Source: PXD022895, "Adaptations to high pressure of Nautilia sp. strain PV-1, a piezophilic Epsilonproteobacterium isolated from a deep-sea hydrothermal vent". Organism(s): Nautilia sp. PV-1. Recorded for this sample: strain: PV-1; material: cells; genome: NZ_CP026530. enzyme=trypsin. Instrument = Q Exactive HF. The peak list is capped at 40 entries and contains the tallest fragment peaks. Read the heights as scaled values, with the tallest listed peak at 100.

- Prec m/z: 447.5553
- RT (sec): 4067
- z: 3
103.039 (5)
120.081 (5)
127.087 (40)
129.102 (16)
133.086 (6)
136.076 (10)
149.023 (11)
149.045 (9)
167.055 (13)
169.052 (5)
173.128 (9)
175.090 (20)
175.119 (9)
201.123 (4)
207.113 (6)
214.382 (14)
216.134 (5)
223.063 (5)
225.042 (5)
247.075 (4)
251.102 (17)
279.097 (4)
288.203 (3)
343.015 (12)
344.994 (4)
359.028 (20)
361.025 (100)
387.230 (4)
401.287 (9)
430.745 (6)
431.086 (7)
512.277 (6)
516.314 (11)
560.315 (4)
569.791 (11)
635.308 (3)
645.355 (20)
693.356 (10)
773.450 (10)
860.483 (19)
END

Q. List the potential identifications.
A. AMDYSKEDILR 0.99

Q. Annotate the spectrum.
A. 175.119 (y1 +R), 288.203 (y2 +L), 401.287 (y3 +I), 516.314 (y4 +D), 645.355 (y5 +E), 773.450 (y6 +K), 387.230 (y6++), 860.483 (y7 +S), 430.745 (y7++), 512.277 (y8++ +Y), 569.791 (y9++ +D), 635.308 (y10++ +M), 175.090 (a2), 136.076 (imm(Y))

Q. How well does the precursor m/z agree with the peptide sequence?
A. Taking 447.5553 as the calculated m/z, the error equals -0.1 ppm.